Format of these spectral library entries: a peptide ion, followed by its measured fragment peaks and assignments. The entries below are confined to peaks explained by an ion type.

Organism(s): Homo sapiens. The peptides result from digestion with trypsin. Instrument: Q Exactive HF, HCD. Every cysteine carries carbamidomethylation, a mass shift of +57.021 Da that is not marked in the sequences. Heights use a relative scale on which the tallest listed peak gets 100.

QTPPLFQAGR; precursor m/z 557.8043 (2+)
mz:101.071 abundance:10 id:a1;
mz:120.081 abundance:14 id:Imm-F;
mz:175.119 abundance:48 id:y1;
mz:202.119 abundance:9 id:a2;
mz:212.103 abundance:28 id:b2-H2O;
mz:230.113 abundance:13 id:b2;
mz:303.177 abundance:10 id:y3;
mz:308.197 abundance:7 id:internal PPL;
mz:394.725 abundance:42 id:y7^2;
mz:431.237 abundance:23 id:y4;
mz:443.251 abundance:100 id:y8^2;
mz:578.306 abundance:46 id:y5;
mz:691.388 abundance:29 id:y6;
mz:788.444 abundance:86 id:y7;
mz:885.495 abundance:72 id:y8
ID confidence: near certain, 99%